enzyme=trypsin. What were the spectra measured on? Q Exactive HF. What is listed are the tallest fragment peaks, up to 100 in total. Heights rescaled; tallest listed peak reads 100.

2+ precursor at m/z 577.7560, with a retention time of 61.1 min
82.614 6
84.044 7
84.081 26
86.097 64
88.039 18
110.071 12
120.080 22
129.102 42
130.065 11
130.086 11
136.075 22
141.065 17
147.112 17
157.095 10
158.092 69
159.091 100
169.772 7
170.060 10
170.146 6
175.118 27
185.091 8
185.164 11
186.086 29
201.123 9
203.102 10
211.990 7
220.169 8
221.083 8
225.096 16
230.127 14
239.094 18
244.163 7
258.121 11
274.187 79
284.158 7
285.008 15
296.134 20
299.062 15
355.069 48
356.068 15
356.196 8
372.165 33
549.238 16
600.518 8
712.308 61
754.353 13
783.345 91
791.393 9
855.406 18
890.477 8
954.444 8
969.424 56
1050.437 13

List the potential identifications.
#1 NAWAYC(cam)DVR, probability 99%

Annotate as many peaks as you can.
175.118 y1 | 274.187 y2 | 549.238 y4 | 712.308 y5 | 783.345 y6 | 969.424 y7 | 186.086 b2 | 372.165 b3 | 158.092 a2 | 230.127 AW-CO internal | 258.121 AW internal | 88.039 imm D | 136.075 imm Y | 159.091 imm W